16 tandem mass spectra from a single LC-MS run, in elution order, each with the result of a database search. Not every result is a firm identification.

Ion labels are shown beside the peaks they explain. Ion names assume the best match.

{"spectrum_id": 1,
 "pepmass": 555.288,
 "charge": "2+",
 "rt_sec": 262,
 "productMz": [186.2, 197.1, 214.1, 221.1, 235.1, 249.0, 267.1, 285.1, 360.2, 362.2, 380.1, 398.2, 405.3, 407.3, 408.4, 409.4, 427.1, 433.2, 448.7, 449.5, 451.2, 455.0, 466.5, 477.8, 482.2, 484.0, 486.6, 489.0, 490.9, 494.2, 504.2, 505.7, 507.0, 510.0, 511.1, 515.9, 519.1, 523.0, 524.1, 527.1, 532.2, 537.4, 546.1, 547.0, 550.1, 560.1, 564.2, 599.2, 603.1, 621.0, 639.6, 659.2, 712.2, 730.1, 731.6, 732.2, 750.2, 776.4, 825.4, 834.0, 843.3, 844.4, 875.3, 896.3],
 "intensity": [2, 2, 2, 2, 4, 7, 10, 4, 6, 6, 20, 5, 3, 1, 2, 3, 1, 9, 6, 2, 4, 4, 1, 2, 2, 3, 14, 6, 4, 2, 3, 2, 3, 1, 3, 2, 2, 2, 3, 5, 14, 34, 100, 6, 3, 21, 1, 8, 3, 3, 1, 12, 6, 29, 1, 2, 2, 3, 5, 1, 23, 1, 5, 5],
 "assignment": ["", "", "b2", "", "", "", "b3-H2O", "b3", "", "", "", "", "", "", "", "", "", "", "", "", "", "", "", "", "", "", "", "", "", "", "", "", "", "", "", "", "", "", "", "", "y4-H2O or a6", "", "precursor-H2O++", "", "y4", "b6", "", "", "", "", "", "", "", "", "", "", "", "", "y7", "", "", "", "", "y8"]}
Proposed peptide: RGATSSFLDR [unlikely, 35%]
Precursor neutral mass: 1108.561 Da

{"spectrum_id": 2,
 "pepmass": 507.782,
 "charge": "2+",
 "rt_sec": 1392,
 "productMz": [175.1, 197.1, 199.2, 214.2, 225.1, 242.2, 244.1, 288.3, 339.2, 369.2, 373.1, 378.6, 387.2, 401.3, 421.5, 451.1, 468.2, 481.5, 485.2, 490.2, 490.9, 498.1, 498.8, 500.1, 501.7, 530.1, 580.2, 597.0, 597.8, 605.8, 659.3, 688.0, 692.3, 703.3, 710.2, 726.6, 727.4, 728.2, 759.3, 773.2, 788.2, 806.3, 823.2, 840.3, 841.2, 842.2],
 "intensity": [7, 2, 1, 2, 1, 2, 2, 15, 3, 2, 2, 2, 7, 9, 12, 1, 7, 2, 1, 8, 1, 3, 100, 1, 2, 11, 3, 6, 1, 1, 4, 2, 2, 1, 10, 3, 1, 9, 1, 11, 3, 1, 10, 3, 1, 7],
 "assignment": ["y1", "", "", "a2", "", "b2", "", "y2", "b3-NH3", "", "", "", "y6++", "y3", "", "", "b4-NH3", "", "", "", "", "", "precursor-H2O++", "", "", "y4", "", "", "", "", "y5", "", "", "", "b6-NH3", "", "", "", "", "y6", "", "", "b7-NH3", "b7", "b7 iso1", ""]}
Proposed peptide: QINEEIIR [confident, 99%]
Calculated mass: 1013.5506 Da
Precursor neutral mass: 1013.549 Da
Residues whose order the peaks leave open: Q1-I2

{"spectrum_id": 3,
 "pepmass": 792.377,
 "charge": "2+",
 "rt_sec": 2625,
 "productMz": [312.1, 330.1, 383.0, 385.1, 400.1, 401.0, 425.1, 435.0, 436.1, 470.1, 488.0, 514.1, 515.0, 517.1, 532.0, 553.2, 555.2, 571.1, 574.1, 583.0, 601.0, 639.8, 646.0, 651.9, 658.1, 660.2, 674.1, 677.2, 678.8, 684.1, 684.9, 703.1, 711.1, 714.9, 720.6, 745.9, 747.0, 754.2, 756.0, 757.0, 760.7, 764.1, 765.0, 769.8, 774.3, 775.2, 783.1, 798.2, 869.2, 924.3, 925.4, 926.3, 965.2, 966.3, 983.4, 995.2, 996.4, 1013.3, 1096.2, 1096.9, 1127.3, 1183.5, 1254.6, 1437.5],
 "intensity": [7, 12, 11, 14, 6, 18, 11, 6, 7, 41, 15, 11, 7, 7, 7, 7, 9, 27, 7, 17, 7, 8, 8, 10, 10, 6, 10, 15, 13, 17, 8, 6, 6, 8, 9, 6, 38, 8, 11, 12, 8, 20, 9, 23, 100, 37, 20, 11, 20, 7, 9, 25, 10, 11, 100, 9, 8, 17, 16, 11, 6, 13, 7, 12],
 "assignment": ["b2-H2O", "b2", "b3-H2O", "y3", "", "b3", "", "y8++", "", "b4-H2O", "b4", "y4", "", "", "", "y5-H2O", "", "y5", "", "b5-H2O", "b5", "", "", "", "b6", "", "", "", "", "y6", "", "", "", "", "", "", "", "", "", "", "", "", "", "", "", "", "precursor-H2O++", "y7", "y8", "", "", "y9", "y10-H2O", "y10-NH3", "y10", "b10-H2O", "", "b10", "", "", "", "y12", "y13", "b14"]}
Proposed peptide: C[+125.0477]TASLGGANLGETHK [confident, 99%]
Calculated mass: 1582.7410 Da
Precursor neutral mass: 1582.739 Da
Residues whose order the peaks leave open: C1-T2, T13-H14

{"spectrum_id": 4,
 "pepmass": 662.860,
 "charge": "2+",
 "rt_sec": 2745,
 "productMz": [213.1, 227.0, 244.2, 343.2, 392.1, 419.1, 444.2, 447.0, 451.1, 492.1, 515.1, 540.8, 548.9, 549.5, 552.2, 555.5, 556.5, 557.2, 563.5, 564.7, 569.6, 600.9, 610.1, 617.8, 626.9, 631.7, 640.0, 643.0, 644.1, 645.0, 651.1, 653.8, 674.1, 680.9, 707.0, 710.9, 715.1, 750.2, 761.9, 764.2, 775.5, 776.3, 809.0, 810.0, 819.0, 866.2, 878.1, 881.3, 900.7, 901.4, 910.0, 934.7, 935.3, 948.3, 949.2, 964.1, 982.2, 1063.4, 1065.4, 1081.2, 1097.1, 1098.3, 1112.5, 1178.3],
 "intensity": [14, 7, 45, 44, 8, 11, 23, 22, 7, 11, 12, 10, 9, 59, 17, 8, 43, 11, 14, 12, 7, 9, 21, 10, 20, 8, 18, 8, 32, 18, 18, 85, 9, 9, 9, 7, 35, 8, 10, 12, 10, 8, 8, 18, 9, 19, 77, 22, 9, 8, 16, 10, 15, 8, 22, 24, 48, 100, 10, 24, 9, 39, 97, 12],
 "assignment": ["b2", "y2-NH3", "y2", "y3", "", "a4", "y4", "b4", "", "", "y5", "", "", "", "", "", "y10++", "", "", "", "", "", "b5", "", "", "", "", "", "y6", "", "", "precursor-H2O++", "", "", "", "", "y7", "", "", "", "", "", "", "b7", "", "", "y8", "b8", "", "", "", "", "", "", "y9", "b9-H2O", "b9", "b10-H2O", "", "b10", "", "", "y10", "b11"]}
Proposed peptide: IVYAYAEATVPK [confident, 99%]
Calculated mass: 1323.7075 Da
Precursor neutral mass: 1323.705 Da
Residues whose order the peaks leave open: I1-V2

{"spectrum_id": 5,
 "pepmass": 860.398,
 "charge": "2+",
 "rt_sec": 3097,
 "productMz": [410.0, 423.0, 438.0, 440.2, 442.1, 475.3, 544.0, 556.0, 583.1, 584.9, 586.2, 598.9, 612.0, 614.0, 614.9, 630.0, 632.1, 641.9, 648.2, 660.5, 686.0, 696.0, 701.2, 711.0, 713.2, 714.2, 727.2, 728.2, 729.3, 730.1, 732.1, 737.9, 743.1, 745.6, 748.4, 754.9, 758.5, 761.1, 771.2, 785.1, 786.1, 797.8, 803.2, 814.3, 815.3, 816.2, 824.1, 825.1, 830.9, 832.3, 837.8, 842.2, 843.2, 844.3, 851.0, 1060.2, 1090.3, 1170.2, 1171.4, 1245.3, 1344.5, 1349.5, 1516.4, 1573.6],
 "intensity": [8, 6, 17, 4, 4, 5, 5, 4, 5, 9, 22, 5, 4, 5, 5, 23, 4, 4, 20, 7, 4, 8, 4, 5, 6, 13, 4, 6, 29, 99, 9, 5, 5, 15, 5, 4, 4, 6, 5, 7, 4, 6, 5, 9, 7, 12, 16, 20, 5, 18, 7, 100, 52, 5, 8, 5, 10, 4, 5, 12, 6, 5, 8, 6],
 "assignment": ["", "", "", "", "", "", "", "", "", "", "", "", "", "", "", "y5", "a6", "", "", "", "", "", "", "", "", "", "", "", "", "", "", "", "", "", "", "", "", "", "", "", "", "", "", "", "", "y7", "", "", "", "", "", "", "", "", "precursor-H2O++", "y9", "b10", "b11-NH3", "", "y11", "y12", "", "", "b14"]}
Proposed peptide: YLVVNADEGEPGTC[+125.0477]K [probable, 90%]
Calculated mass: 1718.7822 Da
Precursor neutral mass: 1718.781 Da
Residues whose order the peaks leave open: Y1-V3, N5-A6, D7-E8, G9-E10, P11-C14

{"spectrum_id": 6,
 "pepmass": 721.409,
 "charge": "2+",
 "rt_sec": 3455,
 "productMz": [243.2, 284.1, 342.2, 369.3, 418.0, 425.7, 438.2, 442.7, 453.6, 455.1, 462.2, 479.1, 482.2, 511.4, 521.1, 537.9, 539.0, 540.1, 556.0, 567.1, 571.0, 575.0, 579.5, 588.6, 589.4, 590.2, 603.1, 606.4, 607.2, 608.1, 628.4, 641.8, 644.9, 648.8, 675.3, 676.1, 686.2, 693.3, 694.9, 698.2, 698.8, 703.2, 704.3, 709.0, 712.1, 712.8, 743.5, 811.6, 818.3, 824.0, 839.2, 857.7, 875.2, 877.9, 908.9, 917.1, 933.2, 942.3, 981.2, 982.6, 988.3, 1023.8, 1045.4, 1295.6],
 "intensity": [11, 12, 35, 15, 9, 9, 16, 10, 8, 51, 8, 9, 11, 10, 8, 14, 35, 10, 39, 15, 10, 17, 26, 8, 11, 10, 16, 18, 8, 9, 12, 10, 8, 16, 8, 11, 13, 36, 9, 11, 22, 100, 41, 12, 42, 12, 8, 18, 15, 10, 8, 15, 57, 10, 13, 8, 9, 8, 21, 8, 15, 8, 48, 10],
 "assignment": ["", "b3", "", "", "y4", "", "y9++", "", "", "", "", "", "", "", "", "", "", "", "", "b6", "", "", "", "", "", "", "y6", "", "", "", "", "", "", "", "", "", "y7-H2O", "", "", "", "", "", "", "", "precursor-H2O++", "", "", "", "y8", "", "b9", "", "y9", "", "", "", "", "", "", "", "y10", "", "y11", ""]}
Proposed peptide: LGIIGLGNTGQATAR [confident, 99%]
Calculated mass: 1440.8049 Da
Precursor neutral mass: 1440.803 Da
Residues whose order the peaks leave open: L1-I3, N8-T9, G10-Q11, A12-R15

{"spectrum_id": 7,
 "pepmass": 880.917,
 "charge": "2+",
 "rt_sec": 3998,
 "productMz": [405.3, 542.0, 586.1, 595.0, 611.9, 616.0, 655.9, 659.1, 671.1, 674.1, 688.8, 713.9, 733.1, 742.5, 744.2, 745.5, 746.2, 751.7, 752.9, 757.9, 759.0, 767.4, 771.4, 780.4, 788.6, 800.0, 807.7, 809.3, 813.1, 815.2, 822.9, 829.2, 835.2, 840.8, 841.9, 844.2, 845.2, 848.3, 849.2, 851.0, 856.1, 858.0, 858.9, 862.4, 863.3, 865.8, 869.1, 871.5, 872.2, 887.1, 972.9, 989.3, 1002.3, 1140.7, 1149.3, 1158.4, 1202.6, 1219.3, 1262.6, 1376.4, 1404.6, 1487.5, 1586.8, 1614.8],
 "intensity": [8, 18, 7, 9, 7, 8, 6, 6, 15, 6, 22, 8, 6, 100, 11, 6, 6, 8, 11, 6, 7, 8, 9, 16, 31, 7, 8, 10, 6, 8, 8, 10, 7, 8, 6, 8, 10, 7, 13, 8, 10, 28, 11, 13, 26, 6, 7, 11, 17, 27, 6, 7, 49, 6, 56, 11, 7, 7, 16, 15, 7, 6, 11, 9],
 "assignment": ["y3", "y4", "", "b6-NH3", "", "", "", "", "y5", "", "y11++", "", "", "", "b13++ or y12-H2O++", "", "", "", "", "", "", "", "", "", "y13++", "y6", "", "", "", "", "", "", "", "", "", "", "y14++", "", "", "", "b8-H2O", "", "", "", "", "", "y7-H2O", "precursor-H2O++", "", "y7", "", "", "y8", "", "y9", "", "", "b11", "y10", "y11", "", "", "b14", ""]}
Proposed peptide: ALAENLFDSEEHMVR [confident, 99%]
Calculated mass: 1759.8199 Da
Precursor neutral mass: 1759.819 Da
Residues whose order the peaks leave open: A3-E4, M13-V14

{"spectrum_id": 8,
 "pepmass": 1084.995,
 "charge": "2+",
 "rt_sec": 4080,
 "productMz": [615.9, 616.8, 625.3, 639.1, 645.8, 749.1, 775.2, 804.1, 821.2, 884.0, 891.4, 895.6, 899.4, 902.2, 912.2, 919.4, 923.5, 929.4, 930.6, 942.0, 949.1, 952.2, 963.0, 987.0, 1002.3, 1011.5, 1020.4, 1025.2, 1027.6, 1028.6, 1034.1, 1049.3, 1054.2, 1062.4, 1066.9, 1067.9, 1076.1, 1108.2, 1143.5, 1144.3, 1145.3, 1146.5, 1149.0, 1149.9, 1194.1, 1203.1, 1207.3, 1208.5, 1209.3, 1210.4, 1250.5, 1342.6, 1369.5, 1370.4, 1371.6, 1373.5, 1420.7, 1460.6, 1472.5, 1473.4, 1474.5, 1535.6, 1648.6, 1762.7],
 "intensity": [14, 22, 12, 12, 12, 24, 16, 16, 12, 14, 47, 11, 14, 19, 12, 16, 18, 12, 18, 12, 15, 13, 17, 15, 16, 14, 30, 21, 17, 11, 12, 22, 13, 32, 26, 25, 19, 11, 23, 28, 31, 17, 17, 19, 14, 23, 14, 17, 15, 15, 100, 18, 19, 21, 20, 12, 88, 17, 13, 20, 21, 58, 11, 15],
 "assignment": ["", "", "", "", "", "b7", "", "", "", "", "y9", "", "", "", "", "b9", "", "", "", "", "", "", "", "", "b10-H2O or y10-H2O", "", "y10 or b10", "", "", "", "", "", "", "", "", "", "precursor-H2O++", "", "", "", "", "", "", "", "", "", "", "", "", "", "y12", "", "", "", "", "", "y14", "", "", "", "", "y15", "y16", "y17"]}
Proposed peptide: YGDANIDGLTEESSDAELAAK [probable, 90%]
Calculated mass: 2167.9757 Da
Precursor neutral mass: 2167.975 Da
Residues whose order the peaks leave open: Y1-A4, G8-L9, T10-E12, S13-K21

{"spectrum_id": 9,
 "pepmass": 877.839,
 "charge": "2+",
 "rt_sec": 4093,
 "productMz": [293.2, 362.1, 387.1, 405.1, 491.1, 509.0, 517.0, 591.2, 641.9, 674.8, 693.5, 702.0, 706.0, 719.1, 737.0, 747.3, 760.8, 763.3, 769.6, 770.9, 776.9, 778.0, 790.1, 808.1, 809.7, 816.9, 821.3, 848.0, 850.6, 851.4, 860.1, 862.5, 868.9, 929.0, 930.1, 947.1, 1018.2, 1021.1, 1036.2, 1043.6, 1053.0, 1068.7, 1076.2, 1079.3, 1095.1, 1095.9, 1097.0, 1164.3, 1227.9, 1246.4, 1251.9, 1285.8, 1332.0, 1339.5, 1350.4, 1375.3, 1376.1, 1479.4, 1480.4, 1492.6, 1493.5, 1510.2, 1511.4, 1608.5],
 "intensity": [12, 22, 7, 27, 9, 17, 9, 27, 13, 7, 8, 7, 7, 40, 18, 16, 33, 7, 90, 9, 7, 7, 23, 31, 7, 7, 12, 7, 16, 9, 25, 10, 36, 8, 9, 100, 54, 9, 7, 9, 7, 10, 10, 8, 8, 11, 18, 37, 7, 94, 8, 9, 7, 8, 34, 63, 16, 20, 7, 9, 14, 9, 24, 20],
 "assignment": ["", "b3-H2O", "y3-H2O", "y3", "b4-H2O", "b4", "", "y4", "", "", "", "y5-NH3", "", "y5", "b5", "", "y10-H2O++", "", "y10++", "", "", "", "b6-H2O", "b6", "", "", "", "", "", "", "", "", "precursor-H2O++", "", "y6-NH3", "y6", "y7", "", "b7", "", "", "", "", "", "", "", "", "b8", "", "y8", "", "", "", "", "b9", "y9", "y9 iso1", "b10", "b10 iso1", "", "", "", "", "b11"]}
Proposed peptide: DTYEC[+125.0477]AC[+125.0477]QWEEK [confident, 99%]
Calculated mass: 1753.6600 Da
Precursor neutral mass: 1753.663 Da
Residues whose order the peaks leave open: D1-T2

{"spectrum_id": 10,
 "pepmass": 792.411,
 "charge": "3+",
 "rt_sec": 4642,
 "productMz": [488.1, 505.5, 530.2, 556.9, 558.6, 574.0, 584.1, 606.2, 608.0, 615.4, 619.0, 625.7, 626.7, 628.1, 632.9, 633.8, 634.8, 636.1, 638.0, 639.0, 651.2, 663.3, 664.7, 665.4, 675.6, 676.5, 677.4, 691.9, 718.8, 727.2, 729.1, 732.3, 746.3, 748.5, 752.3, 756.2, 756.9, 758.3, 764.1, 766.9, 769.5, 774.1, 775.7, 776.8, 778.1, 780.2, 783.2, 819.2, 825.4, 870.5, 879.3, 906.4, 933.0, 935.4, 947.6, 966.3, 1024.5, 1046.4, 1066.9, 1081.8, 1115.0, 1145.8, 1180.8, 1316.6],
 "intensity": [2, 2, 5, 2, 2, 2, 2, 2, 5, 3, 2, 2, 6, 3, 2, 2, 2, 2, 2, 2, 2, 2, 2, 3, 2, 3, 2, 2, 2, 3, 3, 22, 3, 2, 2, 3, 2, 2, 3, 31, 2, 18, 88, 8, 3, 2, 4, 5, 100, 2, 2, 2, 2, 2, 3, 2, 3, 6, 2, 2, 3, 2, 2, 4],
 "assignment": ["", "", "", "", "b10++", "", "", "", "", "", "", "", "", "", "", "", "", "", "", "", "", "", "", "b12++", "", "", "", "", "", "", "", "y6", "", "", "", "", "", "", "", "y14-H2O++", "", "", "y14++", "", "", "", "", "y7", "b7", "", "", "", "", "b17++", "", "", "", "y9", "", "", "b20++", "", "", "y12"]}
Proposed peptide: [-17.0265]-QLTLDRDPHGNVQVSLIETEK [confident, 99%]
Calculated mass: 2374.2129 Da
Precursor neutral mass: 2374.211 Da
Residues whose order the peaks leave open: Q1-D7, P8-H9, N11-V12, Q13-V14, E18-E20

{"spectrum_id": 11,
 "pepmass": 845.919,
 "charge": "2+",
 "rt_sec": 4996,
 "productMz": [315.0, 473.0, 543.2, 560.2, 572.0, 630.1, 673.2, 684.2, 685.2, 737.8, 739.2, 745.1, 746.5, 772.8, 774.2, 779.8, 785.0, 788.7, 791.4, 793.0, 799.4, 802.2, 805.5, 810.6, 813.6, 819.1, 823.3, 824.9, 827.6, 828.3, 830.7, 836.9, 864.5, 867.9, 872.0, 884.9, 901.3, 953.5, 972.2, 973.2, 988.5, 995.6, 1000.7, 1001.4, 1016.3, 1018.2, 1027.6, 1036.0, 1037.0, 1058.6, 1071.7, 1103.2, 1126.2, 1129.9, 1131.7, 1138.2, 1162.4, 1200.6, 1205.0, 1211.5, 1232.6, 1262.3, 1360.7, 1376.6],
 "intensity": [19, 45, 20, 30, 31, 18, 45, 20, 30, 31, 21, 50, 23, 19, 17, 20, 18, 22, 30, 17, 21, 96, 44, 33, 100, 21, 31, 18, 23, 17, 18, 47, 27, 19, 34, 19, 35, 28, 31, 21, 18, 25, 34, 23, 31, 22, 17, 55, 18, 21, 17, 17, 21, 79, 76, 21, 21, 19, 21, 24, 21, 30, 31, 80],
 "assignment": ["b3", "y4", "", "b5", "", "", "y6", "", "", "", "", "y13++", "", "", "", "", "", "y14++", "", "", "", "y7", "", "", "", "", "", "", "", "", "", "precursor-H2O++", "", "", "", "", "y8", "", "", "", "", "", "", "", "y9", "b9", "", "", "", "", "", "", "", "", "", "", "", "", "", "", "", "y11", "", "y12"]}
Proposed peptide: NSINMDDVESINVLK [confident, 99%]
Calculated mass: 1689.8244 Da
Precursor neutral mass: 1689.823 Da
Residues whose order the peaks leave open: S10-I11, N12-K15

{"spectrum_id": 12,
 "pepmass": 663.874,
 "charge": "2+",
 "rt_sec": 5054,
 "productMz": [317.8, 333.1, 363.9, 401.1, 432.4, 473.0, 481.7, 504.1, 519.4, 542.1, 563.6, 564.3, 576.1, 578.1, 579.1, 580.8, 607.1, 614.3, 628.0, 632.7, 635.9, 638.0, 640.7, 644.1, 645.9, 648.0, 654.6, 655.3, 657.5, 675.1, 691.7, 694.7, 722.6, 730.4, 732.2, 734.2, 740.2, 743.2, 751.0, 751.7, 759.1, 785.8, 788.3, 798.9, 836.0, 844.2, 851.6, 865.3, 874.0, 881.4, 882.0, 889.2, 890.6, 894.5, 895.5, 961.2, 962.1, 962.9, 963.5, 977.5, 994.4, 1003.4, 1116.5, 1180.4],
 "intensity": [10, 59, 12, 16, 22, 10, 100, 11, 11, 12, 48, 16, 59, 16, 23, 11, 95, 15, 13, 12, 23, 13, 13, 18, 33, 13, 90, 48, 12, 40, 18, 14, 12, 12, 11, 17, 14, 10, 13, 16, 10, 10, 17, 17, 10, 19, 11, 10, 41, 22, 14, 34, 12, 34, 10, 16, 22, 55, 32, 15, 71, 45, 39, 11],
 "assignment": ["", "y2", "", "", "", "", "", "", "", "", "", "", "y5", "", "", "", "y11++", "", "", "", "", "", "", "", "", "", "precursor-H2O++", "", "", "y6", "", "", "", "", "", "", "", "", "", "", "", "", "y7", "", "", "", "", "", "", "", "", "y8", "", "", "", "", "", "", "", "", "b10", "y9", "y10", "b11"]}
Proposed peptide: LPINTLVGADWK [confident, 99%]
Calculated mass: 1325.7343 Da
Precursor neutral mass: 1325.733 Da
Residues whose order the peaks leave open: G8-D10

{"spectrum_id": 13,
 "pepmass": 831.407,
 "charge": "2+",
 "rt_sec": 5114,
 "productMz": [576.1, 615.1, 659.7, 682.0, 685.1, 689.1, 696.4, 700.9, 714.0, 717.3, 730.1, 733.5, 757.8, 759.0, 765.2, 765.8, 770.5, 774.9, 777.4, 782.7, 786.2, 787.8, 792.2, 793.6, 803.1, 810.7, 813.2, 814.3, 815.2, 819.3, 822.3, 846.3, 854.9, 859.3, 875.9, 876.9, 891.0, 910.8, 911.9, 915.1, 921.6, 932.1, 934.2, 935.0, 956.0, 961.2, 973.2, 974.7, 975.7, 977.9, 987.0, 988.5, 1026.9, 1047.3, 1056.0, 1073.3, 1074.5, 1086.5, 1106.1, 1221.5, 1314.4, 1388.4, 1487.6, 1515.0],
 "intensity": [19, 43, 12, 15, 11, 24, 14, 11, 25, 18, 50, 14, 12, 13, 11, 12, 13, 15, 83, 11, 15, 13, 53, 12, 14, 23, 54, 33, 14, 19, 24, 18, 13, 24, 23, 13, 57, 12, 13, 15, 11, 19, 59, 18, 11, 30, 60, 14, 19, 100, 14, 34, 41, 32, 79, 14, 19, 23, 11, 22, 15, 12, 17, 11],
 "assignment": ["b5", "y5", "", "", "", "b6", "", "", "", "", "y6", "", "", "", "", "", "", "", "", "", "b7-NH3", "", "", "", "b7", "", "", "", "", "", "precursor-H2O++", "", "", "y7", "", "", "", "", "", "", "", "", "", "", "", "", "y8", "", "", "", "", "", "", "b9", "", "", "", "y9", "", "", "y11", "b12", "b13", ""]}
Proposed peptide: AYLDLLNEDPEDVR [confident, 99%]
Calculated mass: 1660.7944 Da
Precursor neutral mass: 1660.799 Da
Residues whose order the peaks leave open: A1-L3, D4-L5, P10-D12

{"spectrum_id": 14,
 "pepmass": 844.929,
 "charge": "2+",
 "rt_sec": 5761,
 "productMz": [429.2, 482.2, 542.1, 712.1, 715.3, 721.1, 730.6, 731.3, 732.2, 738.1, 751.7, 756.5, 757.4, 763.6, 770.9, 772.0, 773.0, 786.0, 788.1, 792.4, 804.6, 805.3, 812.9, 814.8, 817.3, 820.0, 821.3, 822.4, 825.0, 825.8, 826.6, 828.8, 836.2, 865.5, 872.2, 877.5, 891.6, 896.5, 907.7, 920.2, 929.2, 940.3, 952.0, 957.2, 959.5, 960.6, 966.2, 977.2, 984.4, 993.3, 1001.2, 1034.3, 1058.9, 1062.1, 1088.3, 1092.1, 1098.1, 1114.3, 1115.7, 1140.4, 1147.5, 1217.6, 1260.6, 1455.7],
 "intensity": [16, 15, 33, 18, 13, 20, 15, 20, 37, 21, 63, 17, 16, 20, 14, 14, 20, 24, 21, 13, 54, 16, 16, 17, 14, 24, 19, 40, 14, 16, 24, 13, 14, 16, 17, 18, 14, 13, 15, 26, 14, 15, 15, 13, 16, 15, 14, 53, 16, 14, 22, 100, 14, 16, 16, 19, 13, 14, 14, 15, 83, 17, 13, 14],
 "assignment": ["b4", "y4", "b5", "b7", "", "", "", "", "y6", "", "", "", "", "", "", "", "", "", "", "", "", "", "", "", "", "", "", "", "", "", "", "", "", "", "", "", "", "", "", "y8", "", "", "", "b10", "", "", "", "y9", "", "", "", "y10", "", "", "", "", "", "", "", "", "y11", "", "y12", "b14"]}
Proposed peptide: VDTLIIGGGMSYTFSK [confident, 99%]
Calculated mass: 1687.8491 Da
Precursor neutral mass: 1687.843 Da
Residues whose order the peaks leave open: V1-L4, G9-M10, S11-Y12, T13-F14, S15-K16

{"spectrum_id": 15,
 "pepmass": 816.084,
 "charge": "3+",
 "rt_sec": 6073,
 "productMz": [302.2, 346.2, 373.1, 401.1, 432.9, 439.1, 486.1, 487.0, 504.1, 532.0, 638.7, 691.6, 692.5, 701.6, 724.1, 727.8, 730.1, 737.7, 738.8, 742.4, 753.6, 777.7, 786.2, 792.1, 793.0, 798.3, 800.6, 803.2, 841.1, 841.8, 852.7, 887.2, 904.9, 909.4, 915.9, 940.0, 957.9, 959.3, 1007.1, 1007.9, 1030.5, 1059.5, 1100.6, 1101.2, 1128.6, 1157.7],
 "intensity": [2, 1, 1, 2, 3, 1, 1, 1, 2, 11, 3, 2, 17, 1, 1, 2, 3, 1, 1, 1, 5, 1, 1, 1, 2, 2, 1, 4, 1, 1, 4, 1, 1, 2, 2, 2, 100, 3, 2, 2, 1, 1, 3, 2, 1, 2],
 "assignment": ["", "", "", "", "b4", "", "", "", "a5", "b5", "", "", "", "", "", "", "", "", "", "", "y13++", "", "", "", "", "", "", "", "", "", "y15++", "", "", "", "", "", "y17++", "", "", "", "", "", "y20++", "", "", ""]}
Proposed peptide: MDADVPLVVPEVNPEDALNRPR [probable, 90%]
Calculated mass: 2445.2322 Da
Precursor neutral mass: 2445.230 Da
Residues whose order the peaks leave open: M1-D2, A3-D4, P6-L7, P10-R22

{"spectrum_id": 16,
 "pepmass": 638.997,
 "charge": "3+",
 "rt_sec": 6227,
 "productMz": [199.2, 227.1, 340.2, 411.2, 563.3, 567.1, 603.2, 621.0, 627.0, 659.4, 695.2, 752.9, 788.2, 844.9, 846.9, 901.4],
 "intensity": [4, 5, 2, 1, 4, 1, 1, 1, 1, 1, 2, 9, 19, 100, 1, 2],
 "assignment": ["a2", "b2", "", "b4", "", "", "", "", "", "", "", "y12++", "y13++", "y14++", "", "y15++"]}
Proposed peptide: LILADALC[+125.0477]YAHTFNPK [probable, 90%]
Calculated mass: 1913.9710 Da
Precursor neutral mass: 1913.969 Da
Residues whose order the peaks leave open: D5-K16

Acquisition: For digestion, trypsin was used. The measurements used Orbitrap Fusion Lumos as the mass spectrometer and CID for fragmentation. Low-resolution MS/MS; allow 0.5 m/z on fragment masses.